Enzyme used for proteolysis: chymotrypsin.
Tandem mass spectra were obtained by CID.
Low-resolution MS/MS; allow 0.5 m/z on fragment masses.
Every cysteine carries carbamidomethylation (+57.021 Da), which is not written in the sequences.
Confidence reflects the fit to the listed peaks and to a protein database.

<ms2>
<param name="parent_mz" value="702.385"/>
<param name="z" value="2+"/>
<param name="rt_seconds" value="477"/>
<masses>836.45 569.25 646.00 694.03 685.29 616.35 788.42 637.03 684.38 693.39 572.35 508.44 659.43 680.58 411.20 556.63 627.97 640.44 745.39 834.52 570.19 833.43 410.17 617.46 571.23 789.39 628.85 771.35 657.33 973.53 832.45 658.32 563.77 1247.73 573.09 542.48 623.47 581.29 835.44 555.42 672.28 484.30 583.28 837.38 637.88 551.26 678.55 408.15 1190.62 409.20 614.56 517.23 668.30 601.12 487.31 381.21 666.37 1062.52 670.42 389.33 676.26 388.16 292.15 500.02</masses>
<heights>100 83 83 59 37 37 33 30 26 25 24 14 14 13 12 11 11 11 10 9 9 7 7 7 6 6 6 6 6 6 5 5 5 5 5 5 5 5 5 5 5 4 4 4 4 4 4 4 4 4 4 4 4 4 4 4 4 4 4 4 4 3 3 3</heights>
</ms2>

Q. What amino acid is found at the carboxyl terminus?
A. L/I, that is, leucine or isoleucine.

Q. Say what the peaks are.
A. 389.33 -> y3 +KEL, 616.35 -> y5 +AR, 745.39 -> y6 +E, 1062.52 -> y9 +STE, 1190.62 -> y10 +K, 1247.73 -> y11 +G, 659.43 -> b6, 788.42 -> b7 +E, 508.44 -> b9++ +AR, 572.35 -> b10++ +K, 637.03 -> b11++ +E, 411.20 -> b4-H2O, 771.35 -> b7-NH3, 627.97 -> b11-H2O++, 693.39 -> prec-H2O++, 617.46 -> y5 13C, 789.39 -> b7 13C

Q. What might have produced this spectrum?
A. RGKSTEEARKEL, 0.99